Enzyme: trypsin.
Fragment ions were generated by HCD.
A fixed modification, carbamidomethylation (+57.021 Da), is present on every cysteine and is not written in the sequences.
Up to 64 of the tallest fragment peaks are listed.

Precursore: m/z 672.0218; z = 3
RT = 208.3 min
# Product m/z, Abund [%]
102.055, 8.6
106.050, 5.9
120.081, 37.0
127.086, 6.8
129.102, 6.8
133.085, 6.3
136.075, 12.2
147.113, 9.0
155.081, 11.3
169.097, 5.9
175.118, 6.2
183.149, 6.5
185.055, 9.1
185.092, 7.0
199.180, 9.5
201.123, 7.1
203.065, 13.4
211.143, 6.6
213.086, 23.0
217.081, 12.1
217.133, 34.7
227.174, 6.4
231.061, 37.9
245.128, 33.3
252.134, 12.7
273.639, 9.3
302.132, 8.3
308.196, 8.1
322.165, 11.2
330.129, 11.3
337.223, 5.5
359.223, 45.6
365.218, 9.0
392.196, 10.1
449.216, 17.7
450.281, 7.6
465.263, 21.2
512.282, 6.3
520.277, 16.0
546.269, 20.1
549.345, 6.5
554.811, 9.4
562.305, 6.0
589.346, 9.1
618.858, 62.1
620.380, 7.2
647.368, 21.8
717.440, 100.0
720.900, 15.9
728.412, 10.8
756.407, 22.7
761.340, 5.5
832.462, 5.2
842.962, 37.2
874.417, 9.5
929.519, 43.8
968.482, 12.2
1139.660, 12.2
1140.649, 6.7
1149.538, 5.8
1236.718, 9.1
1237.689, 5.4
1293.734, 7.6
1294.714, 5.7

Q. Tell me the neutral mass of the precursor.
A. M = (m/z − 1.00728) × 3 = 2013.044 Da.

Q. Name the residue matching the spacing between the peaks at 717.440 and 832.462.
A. Gap 115.022: aspartate (D), residue mass 115.027.

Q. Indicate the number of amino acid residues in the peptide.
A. 18 amino acid residues.

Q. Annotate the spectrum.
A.
147.113 → y1 +K
450.281 → y3 +FR
549.345 → y4 +V
717.440 → y6 +PA
359.223 → y6++
832.462 → y7 +D
929.519 → y8 +P
465.263 → y8++
1139.660 → y10 +PL
1236.718 → y11 +P
618.858 → y11++
1293.734 → y12 +G
647.368 → y12++
720.900 → y13++ +F
842.962 → y15++ +PF
231.061 → b2 +DD
330.129 → b3 +V
129.102 → y1-H2O
217.133 → y3-NH3++
203.065 → a2
302.132 → a3
127.086 → internal GP-CO
155.081 → internal GP
169.097 → internal PA
183.149 → internal PL-CO
185.092 → internal PD-CO
211.143 → internal PL
213.086 → internal PD
245.128 → internal PF
252.134 → internal GPP
308.196 → internal PPL
365.218 → internal GPPL
392.196 → internal PFF
449.216 → internal PFFG
520.277 → internal PPLPD
546.269 → internal PFFGP
120.081 → imm F

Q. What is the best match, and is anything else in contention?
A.
* DDVPFFGPPLPDPAVFRK - near certain, 99%

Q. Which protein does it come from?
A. Rap1 GTPase-activating protein 1 (RAP1GAP, P47736), residues 340 to 357.

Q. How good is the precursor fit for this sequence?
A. Taking 672.0193 as the calculated m/z, the error equals +3.8 ppm.